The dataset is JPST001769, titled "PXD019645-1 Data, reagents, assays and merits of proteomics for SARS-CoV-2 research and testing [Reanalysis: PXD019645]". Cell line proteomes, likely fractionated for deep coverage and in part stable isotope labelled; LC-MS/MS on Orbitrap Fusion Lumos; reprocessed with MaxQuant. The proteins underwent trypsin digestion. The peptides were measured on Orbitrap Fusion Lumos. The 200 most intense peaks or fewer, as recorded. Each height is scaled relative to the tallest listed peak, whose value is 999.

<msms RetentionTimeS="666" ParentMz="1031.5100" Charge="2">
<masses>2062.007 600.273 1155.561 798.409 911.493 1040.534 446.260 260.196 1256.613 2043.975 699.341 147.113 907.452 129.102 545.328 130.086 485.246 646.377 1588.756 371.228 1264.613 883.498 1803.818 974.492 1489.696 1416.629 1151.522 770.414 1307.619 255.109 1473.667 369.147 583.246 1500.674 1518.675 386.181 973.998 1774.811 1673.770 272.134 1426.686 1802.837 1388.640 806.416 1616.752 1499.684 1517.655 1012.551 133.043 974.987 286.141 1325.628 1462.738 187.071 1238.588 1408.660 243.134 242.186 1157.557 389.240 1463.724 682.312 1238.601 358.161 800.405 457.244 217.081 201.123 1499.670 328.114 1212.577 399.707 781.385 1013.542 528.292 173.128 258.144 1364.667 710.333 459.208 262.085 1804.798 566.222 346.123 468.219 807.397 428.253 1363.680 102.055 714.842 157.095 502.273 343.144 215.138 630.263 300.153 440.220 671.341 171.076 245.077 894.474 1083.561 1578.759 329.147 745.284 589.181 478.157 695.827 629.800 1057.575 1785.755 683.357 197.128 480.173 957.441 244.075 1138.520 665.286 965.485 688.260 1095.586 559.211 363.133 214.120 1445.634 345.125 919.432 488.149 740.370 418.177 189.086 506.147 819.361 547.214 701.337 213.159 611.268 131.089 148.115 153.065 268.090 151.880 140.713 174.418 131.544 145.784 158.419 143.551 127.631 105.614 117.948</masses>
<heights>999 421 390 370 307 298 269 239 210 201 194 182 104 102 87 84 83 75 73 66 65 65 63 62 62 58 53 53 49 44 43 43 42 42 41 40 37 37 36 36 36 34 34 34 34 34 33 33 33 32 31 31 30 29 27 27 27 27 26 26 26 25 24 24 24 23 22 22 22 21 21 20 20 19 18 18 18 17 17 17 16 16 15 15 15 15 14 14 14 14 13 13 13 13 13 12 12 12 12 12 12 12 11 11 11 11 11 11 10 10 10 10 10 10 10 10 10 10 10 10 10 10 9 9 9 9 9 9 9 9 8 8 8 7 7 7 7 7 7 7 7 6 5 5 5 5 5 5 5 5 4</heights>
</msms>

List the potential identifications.
DRNVDVVLEDTC[Carbamidomethyl]TVGEIK (very strong)

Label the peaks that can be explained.
m/z 147.113: y1
m/z 260.196: y2
m/z 389.240: y3
m/z 446.260: y4
m/z 545.328: y5
m/z 646.377: y6
m/z 806.416: y7
m/z 907.452: y8
m/z 1151.522: y10
m/z 1264.613: y11
m/z 1363.680: y12
m/z 1462.738: y13
m/z 973.998: y17 2+
m/z 272.134: b2
m/z 386.181: b3
m/z 485.246: b4
m/z 600.273: b5
m/z 699.341: b6
m/z 798.409: b7
m/z 911.493: b8
m/z 1040.534: b9
m/z 1155.561: b10
m/z 1256.613: b11
m/z 1416.629: b12
m/z 1616.752: b14
m/z 1673.770: b15
m/z 1802.837: b16
m/z 129.102: y1-H2O
m/z 130.086: y1-NH3
m/z 242.186: y2-H2O
m/z 371.228: y3-H2O
m/z 428.253: y4-H2O
m/z 965.485: y17-NH3 2+
m/z 255.109: b2-NH3
m/z 369.147: b3-NH3
m/z 468.219: b4-NH3
m/z 583.246: b5-NH3
m/z 682.312: b6-NH3
m/z 781.385: b7-NH3
m/z 894.474: b8-NH3
m/z 1138.520: b10-NH3
m/z 1238.601: b11-H2O
m/z 1499.684: b13-H2O
m/z 1500.674: b13-NH3
m/z 770.414: a7
m/z 883.498: a8
m/z 1388.640: a12
m/z 1588.756: a14
m/z 2062.007: parent
m/z 157.095: internal VG
m/z 173.128: internal TV-CO
m/z 187.071: internal GE
m/z 189.086: internal DT-CO
m/z 201.123: internal TV
m/z 213.159: internal VL
m/z 214.120: internal NV
m/z 215.138: internal LE-CO
m/z 217.081: internal DT
m/z 243.134: internal LE
m/z 244.075: internal TC[Carbamidomethyl]-H2O
m/z 245.077: internal ED
m/z 258.144: internal TVG
m/z 262.085: internal TC[Carbamidomethyl]
m/z 286.141: internal VGE
m/z 300.153: internal GEI
m/z 328.114: internal EDT-H2O
m/z 329.147: internal NVD
m/z 346.123: internal EDT
m/z 358.161: internal LED
m/z 363.133: internal TC[Carbamidomethyl]T
m/z 418.177: internal C[Carbamidomethyl]TVG
m/z 459.208: internal LEDT
m/z 478.157: internal DTC[Carbamidomethyl]T
m/z 102.055: E immonium
m/z 133.043: C(cam) immonium
m/z 131.089: y1-NH3 M+1
m/z 148.115: y1 M+1
m/z 974.492: y17 2+ M+1
m/z 974.987: y17 2+ M+2